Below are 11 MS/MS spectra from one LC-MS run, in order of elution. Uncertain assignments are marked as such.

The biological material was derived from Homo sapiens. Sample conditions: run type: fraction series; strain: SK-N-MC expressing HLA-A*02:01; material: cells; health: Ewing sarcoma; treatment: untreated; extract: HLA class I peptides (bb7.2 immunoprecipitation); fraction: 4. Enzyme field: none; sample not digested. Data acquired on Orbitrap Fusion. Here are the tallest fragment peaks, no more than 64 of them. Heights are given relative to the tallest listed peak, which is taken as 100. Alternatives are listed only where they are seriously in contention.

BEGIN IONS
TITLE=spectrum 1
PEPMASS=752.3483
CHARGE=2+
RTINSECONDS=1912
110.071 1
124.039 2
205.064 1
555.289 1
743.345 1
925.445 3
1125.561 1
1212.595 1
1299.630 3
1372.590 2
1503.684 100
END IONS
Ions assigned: 555.289: y(6), 925.445: y(9), 1125.561: y(11), 1212.595: y(12), 1299.630: y(13), 205.064: b(2), 1372.590: b(14), 743.345: p-H2O++, 1503.684: p, 110.071: Imm-H
Rank 1: GM(ox)SSSLNQQGAHSAL
Reliability: 0.90

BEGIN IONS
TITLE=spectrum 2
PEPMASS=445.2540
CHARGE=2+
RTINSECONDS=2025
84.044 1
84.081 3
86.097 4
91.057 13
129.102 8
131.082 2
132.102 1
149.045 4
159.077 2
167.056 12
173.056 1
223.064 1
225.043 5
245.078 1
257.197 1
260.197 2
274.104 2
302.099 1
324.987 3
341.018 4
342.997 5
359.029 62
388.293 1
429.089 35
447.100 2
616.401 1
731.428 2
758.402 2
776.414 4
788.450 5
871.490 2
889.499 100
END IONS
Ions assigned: 132.102: y(1), 260.197: y(2), 388.293: y(3), 616.401: y(5), 731.428: y(6), 788.450: y(7), 159.077: b(2), 274.104: b(3), 758.402: b(7), 131.082: a(2), 889.499: p, 84.044: Imm-E-H2O, 84.081: Imm-K-NH3, 86.097: Imm-L/I
Rank 1: TGDEVKKI
Reliability: 0.80
Runners-up: TGDEVKKL (confidence 0.10)

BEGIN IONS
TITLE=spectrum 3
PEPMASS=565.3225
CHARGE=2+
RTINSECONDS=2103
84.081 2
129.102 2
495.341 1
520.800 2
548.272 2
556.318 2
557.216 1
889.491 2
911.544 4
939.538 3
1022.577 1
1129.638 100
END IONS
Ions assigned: 548.272: y(5), 495.341: b(4), 939.538: b(8), 520.800: b(9)++, 1022.577: b(9)-H2O, 911.544: a(8), 556.318: p-H2O++, 1129.638: p, 84.081: Imm-K-NH3
Rank 1: RLPKSPPYTA
Reliability: 0.90

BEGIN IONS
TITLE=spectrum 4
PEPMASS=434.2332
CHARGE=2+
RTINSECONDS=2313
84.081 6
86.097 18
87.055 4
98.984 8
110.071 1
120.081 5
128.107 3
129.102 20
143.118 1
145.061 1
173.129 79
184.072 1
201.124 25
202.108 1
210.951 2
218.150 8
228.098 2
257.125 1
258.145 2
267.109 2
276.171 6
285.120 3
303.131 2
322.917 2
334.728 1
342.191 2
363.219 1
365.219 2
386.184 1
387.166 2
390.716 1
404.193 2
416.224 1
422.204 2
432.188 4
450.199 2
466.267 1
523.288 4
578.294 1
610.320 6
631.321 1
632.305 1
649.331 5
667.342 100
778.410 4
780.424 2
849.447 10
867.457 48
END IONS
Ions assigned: 218.150: y(2), 365.219: y(3), 466.267: y(4), 523.288: y(5), 610.320: y(6), 667.342: y(7), 780.424: y(8), 390.716: y(8)++, 201.124: b(2), 258.145: b(3), 778.410: b(8), 649.331: y(7)-H2O, 632.305: b(7)-H2O, 173.129: a(2), 867.457: p, 145.061: int. GS, 276.171: int. FK, 303.131: int. GSGT, 84.081: Imm-K-NH3, 86.097: Imm-L/I, 120.081: Imm-F
Rank 1: SLGSGTFKA
Reliability: 0.99

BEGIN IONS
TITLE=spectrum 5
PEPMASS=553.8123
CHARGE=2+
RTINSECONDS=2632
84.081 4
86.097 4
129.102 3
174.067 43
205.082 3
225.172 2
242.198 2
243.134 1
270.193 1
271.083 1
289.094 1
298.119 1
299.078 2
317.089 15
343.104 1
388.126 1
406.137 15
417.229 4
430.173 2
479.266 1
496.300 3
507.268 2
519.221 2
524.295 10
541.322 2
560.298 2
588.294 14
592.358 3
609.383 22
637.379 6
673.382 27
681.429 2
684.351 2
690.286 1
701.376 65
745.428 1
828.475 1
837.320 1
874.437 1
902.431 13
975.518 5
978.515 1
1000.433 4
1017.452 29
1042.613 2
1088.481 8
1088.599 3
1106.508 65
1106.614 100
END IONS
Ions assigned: 978.515: y(8), 745.428: b(6), 975.518: b(8), 243.134: y(2)-H2O, 681.429: b(6)-CH4SO, 828.475: b(7)-H2O, 479.266: b(8)-H2O++, 1106.614: p, 84.081: Imm-K-NH3, 86.097: Imm-L/I
Rank 1: KLKDIM(ox)TEI
Reliability: 0.90

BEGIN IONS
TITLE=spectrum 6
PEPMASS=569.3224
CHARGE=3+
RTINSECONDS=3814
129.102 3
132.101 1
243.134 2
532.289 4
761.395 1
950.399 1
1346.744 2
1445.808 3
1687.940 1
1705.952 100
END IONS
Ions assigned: 132.101: y(1), 532.289: b(4), 761.395: b(6), 1346.744: b(11), 1445.808: b(12), 243.134: y(2)-H2O, 1705.952: p
Rank 1: RLFDTQSKEKLVEL
Reliability: 0.90

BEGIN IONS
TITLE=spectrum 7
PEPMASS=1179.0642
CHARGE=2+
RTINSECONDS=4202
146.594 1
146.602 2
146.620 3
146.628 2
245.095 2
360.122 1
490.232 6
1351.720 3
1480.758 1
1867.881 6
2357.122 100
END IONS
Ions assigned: 490.232: y(4), 1351.720: b(12), 1480.758: b(13), 1867.881: b(16), 2357.122: p
Rank 1: ILAEDRPSEQLVEEEEPM(ox)NL
Reliability: 0.60
Runners-up: anything else (confidence 0.40)

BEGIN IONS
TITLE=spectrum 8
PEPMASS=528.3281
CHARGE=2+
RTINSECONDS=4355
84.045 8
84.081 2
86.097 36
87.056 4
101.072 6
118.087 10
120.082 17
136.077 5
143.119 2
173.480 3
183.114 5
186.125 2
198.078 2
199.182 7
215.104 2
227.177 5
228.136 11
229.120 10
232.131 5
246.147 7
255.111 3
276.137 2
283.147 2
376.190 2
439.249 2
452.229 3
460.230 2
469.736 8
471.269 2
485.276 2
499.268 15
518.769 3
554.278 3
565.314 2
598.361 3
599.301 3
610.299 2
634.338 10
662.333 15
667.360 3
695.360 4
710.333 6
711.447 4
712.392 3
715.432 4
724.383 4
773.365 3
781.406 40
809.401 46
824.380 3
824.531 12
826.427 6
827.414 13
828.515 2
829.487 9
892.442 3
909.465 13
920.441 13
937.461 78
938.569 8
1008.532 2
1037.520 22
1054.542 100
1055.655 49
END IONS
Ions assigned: 118.087: y(1), 232.131: y(2), 829.487: y(8), 227.177: b(2), 711.447: b(7), 824.531: b(8), 938.569: b(9), 215.104: y(2)-NH3, 199.182: a(2), 1055.655: p, 84.045: Imm-E-H2O, 84.081: Imm-K-NH3, 86.097: Imm-L/I, 87.056: Imm-N
Rank 1: LLVKEAGLNV
Reliability: 0.50
Runners-up: LLGKLDAINV (confidence 0.15); anything else (confidence 0.35)

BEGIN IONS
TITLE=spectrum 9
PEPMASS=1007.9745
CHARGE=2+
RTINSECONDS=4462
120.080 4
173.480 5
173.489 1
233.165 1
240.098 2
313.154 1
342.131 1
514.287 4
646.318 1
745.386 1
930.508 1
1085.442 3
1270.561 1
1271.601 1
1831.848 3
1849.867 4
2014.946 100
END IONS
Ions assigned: 313.154: y(2), 1085.442: y(10), 1270.561: y(12), 646.318: b(5), 745.386: b(6), 930.508: b(8), 514.287: b(9)++, 1849.867: b(17), 1831.848: b(17)-H2O, 233.165: a(2), 2014.946: p, 120.080: Imm-F
Rank 1: FIQQEVGKPEDEASGSFF
Reliability: 0.90

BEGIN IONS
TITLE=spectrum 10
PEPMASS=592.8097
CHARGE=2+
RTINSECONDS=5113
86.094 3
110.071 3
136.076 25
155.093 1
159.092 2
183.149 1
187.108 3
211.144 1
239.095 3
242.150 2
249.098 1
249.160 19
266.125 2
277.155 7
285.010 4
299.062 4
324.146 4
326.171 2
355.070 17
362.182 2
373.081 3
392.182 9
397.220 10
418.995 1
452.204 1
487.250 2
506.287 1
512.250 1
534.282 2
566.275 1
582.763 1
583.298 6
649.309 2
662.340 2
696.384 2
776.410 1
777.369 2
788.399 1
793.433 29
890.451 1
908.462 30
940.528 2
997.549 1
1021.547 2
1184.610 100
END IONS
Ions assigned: 397.220: y(3), 583.298: y(4), 696.384: y(5), 793.433: y(6), 908.462: y(7), 1021.547: y(8), 277.155: b(2), 392.182: b(3), 788.399: b(6), 242.150: y(2)-H2O, 566.275: y(4)-NH3, 776.410: y(6)-NH3, 890.451: y(7)-H2O, 249.160: a(2), 1184.610: p, 183.149: int. PL-CO, 211.144: int. PL, 266.125: int. HQ, 324.146: int. WH, 326.171: int. LDP, 452.204: int. WHQ, 512.250: int. DPLW, 534.282: int. PLWH, 662.340: int. PLWHQ, 110.071: Imm-H, 136.076: Imm-Y, 159.092: Imm-W
Rank 1: YLDPLWHQL
Reliability: 0.99

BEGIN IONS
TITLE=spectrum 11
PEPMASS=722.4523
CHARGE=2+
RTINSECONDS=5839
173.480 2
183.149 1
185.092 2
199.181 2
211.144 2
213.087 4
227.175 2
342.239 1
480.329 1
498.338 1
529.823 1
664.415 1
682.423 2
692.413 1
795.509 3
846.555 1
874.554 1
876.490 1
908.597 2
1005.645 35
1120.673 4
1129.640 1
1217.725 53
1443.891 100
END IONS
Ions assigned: 342.239: y(3), 682.423: y(6), 795.509: y(7), 908.597: y(8), 1005.645: y(9), 1120.673: y(10), 1217.725: y(11), 227.175: b(2), 664.415: y(6)-H2O, 199.181: a(2), 1443.891: p, 183.149: int. LP-CO, 185.092: int. PS, 211.144: int. LP, 213.087: int. PD, 480.329: int. PLLR, 692.413: int. PDPLLR
Rank 1: LLPDPLLRPSPLL
Reliability: 0.99